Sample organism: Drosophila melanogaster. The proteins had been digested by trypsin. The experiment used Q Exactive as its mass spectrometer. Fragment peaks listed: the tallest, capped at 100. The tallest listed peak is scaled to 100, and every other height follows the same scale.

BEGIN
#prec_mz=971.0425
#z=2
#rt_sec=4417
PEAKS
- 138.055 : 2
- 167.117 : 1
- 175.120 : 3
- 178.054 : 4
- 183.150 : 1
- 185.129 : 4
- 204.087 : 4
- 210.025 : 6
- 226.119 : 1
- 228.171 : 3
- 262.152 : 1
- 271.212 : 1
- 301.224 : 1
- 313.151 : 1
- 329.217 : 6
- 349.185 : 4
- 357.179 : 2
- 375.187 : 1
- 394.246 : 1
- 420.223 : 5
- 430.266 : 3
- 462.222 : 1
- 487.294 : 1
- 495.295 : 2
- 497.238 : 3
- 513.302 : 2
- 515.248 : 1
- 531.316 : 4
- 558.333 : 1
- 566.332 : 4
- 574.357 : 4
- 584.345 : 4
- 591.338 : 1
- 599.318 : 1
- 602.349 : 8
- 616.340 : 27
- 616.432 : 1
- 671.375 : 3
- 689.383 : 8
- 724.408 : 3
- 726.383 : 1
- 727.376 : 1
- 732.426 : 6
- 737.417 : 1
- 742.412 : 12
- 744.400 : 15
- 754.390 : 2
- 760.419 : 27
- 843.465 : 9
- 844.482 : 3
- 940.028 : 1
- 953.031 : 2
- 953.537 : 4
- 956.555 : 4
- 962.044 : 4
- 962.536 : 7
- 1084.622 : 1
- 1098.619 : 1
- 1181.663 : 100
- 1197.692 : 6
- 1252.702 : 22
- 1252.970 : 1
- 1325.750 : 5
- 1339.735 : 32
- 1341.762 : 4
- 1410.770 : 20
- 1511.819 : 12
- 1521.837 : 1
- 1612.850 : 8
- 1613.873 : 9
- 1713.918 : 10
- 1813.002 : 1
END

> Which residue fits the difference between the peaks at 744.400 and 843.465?
The spacing of 99.065 matches valine (V), whose residue mass is 99.068.

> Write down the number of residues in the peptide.
Residue count: 19.

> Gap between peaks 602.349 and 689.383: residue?
Gap 87.034: serine (S), residue mass 87.032.

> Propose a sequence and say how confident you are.
KVTTTASAPQLVQPVASSR (99%)

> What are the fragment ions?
[(175.120, "y1"), (226.119, "PQ internal"), (228.171, "b2"), (262.152, "y2"), (301.224, "a3"), (329.217, "b3"), (349.185, "y3"), (375.187, "TTTA internal"), (420.223, "y4"), (430.266, "b4"), (513.302, "b5-H2O"), (531.316, "b5"), (566.332, "PQLVQ internal"), (574.357, "a6"), (584.345, "b6-H2O"), (591.338, "y11^2+"), (599.318, "y6-NH3"), (602.349, "b6"), (616.340, "y6"), (671.375, "b7-H2O"), (689.383, "b7"), (726.383, "y7-H2O"), (727.376, "y7-NH3"), (732.426, "a8"), (742.412, "b8-H2O"), (744.400, "y7"), (760.419, "b8"), (843.465, "y8"), (956.555, "y9"), (962.044, "precursor-H2O^2+"), (962.536, "precursor-NH3^2+"), (1084.622, "y10"), (1098.619, "b11"), (1181.663, "y11"), (1197.692, "b12"), (1252.702, "y12"), (1325.750, "b13"), (1339.735, "y13"), (1410.770, "y14"), (1511.819, "y15"), (1521.837, "b15"), (1612.850, "y16"), (1713.918, "y17"), (1813.002, "y18")]

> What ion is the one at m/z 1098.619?
The peak at m/z 1098.619 is the ion b11, which here means the first 11 residues (KVTTTASAPQL), charge 1+.

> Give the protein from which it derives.
Fondue, isoform B (fon, Q9VIX7), residues 287 to 305.

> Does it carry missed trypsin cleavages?
Total missed: 1 (after K1).

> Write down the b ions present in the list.
b2, b3, b4, b5, b6, b7, b8, b11, b12, b13 and b15.